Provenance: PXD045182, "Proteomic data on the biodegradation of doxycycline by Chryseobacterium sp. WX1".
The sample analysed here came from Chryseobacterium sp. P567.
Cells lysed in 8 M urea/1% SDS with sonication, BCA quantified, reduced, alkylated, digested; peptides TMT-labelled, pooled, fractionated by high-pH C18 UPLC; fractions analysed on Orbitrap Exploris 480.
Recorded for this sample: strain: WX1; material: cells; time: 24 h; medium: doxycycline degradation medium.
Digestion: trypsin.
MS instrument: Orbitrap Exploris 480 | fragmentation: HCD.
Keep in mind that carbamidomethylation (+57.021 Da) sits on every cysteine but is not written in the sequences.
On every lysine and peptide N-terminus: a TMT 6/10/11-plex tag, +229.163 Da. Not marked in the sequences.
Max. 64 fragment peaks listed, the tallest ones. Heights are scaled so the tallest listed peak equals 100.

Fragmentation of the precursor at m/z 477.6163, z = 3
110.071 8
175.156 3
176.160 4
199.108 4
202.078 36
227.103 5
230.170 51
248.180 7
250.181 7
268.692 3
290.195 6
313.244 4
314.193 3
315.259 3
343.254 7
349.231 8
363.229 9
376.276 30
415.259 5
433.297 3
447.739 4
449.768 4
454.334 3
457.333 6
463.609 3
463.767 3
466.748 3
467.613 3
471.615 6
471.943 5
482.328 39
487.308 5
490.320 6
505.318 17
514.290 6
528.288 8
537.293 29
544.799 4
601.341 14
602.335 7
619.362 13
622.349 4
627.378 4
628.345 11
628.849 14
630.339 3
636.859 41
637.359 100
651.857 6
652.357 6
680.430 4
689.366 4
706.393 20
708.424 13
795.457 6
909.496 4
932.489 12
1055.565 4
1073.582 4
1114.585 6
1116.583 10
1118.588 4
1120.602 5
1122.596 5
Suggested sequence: IRPESNEK
Certainty: 0.99
Competing matches: none
Modified residues: only the fixed ones | Chemical formula: C56[13C]8H109N15[15N]2O19 | Mass error: -1.7 ppm | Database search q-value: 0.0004 | Specificity: one end was not made by the enzyme | Residues the ladder does not order: P3-E4
Assigned peaks:
m/z 230.170: cleaved tag
m/z 250.181: b2(2+)
m/z 290.195: b3-17(2+)
m/z 315.259: a1
m/z 343.254: b1
m/z 363.229: b4(2+)
m/z 376.276: y1
m/z 463.767: b6(2+)
m/z 466.748: y6(2+)
m/z 471.615: precursor-18(3+)
m/z 471.943: precursor-17(3+)
m/z 482.328: b2-17
m/z 487.308: y2-18
m/z 505.318: y2
m/z 528.288: b7(2+)
m/z 544.799: y7(2+)
m/z 602.335: y3-17
m/z 619.362: y3
m/z 689.366: y4-17
m/z 706.393: y4
m/z 708.424: b4-17
m/z 795.457: b5-17
m/z 909.496: b6-17
m/z 932.489: y6
m/z 1055.565: b7